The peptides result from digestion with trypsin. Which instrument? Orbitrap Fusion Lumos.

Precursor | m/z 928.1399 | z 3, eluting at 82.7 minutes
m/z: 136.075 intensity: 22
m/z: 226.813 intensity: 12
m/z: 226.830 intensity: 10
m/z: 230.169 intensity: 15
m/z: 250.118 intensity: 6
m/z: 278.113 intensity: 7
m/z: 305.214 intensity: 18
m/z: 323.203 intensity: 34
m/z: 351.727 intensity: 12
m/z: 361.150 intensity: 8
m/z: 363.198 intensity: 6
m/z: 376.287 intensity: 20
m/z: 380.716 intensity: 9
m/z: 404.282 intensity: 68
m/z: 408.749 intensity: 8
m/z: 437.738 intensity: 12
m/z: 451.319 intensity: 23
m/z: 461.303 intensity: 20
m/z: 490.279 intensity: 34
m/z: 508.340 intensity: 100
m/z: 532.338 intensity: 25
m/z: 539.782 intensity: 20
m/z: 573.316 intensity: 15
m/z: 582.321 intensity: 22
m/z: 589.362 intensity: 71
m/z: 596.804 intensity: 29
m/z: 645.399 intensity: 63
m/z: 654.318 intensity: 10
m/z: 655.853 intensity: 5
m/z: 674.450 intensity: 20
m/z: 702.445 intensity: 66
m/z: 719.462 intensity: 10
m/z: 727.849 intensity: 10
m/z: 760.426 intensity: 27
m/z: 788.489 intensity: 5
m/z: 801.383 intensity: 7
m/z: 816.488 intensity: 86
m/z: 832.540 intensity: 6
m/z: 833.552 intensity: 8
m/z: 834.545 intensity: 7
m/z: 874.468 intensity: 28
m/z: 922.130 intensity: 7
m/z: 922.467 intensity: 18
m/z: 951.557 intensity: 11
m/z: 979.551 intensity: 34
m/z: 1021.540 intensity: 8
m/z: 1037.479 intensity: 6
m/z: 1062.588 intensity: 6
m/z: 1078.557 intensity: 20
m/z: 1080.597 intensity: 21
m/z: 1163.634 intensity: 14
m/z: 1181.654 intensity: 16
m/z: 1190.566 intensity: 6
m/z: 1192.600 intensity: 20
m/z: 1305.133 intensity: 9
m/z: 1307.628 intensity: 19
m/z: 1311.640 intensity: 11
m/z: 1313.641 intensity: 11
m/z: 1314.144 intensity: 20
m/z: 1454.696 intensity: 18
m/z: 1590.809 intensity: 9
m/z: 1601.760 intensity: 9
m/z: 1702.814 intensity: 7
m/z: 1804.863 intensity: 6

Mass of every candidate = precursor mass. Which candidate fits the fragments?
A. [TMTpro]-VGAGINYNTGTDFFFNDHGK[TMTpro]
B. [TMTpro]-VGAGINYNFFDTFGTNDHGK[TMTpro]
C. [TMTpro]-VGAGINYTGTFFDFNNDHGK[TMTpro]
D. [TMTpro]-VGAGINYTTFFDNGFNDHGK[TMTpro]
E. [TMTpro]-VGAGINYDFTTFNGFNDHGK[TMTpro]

Result: D, [TMTpro]-VGAGINYTTFFDNGFNDHGK[TMTpro]. Matched b and y fragment ions: 16 for A, 15 for B, 17 for C, 30 for D and 21 for E.

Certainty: 99%
Peak annotations:
136.075 → Imm-Y
250.118 → NY-CO internal
278.113 → NY internal
305.214 → intact tag
323.203 → y3++
376.287 → a1
380.716 → y4++
404.282 → b1
437.738 → y5++
451.319 → y1
461.303 → b2
508.340 → y2
532.338 → b3
539.782 → y7++
589.362 → b4
596.804 → y8++
645.399 → y3
654.318 → y9++
674.450 → a5
702.445 → b5
727.849 → y10++
760.426 → y4
788.489 → a6
801.383 → y11++
816.488 → b6
874.468 → y5
922.130 → precursor-H2O+++
922.467 → precursor-NH3+++
951.557 → a7
979.551 → b7
1021.540 → y6
1062.588 → b8-H2O
1078.557 → y7
1080.597 → b8
1163.634 → b9-H2O
1181.654 → b9
1192.600 → y8
1307.628 → y9
1454.696 → y10
1590.809 → b12
1601.760 → y11
1702.814 → y12